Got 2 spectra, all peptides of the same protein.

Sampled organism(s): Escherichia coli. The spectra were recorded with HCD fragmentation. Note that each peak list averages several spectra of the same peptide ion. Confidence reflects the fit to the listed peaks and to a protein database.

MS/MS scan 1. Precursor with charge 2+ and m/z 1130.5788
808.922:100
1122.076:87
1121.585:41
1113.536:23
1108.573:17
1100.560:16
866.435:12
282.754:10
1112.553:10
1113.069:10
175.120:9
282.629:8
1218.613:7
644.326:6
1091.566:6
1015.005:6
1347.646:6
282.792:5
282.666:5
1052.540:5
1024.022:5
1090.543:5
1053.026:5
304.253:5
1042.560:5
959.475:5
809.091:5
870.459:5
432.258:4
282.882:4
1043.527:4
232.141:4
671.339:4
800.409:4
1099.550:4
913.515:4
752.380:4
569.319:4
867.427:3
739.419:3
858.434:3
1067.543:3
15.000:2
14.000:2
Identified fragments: y1 = 175.120, y2 = 232.141, y4 = 432.258, y5 = 569.319, y7 = 739.419, y8 = 870.459, y10 = 1090.543, y11 = 1218.613, y12 = 1347.646, y13++ = 752.380, y14++ = 808.922, y15++ = 866.435, y17++ = 959.475, b6 = 644.326, b8 = 913.515, b9 = 1042.560, b18++ = 1015.005, b19++ = 1043.527, y14-NH3++ = 800.409, precursor-H2O++ = 1121.585, precursor-NH3++ = 1122.076
Ranking:
- ITKGEDLREQGYMGLHTVGR (almost certain, 99%)

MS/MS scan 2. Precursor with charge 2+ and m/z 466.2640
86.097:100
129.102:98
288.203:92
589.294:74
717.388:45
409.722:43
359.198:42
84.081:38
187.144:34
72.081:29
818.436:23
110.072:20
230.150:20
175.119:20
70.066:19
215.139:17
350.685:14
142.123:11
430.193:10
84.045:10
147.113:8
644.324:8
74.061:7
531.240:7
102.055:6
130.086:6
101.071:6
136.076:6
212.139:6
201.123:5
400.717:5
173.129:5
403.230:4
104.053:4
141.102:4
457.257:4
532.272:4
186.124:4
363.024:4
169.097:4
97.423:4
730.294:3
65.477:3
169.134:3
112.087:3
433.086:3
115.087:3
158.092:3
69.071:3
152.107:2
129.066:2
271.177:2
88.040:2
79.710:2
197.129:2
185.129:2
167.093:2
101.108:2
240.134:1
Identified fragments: y1 = 175.119, y2 = 288.203, y3 = 403.230, y4 = 532.272, y5 = 589.294, y6 = 717.388, y6++ = 359.198, y7 = 818.436, y7++ = 409.722, b2 = 215.139, b6 = 644.324, y1-NH3 = 158.092, y2-NH3 = 271.177, y6-NH3++ = 350.685, y7-H2O++ = 400.717, b2-H2O = 197.129, a2 = 187.144, precursor-H2O++ = 457.257, internal-KG = 186.124, internal-TK-H2O = 212.139, internal-TK = 230.150, internal-KGED = 430.193, imm T = 74.061, imm E-H2O = 84.045, imm K-NH3 = 84.081, imm L/I = 86.097, imm D = 88.040, imm K = 101.108, imm E = 102.055, imm R-NH3 = 112.087
Ranking:
- ITKGEDLR (almost certain, 99%)

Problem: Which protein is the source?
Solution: Peptidase B (pepB, P37095).

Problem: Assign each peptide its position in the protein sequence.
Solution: ITKGEDLR (146-153), ITKGEDLREQGYMGLHTVGR (146-165).

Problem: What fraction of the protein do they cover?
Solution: Covered residues: 20/427 (5%).